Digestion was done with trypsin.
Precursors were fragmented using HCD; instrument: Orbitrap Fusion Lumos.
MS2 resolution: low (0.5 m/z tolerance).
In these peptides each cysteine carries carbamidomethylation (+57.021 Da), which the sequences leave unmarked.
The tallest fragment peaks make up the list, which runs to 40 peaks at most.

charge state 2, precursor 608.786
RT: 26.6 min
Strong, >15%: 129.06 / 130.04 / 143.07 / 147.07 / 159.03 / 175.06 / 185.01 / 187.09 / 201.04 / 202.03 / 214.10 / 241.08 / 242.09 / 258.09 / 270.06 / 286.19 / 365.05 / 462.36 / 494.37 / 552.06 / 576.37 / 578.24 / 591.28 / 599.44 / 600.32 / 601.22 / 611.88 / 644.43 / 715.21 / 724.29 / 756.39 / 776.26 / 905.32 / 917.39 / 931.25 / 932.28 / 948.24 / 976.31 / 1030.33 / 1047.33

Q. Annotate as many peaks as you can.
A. 147.07 y1 +K, 601.22 y5, 715.21 y6 +N, 931.25 y8 +SE, 1030.33 y9 +V, 286.19 b2 +WV, 129.06 y1-H2O, 258.09 a2, 599.44 precursor-H2O^2, 932.28 y8+i

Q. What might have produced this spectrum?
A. WVSENPENNK (confidence 99%)

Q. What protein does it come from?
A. Uncharacterized protein (A0A913XDD7), residues 536 to 545.